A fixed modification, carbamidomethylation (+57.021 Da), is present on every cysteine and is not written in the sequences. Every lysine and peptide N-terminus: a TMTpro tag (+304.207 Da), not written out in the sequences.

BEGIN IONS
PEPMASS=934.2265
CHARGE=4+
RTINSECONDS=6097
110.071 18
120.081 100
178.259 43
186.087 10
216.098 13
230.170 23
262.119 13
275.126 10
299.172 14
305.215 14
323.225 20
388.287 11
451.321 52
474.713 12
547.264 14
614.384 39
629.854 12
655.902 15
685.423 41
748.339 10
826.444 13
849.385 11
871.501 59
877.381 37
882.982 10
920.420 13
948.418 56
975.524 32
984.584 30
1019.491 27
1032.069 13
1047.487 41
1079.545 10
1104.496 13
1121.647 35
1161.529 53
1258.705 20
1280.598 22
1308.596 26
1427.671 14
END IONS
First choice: QDSNEAVGGFFSQIGQLYMVHHLWAYK - 90%
Chemical formula: C160[13C]14H255N39[15N]4O46S; Mass error: -6.4 ppm; Explained intensity: 54%; Cleavages seen: 11 of 26; Source protein: Glioblastoma amplified sequence (Nipsnap2, Q7TMG8); Location: 209-235; Protein's organism: Mus musculus; Residues the ladder does not order: Q1-Q13, G15-Q16, Y18-V20
Marked peaks:
ion	m/z
y1	451.321
y2	614.384
y3	685.423
y4	871.501
y5	984.584
y6	1121.647
y7	1258.705
y7++	629.854
y10++	826.444
y11++	882.982
y13++	975.524
y14++	1032.069
internal GQ	186.087
internal SQ	216.098
internal GGF	262.119
internal HH	275.126
internal QIG	299.172
imm(H)	110.071
imm(F)	120.081
cleaved tag	305.215

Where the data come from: The sample originates from Mus musculus. Recorded for this sample: material: heart. The digest was prepared with trypsin. How were the spectra acquired? On Orbitrap Fusion Lumos, using HCD.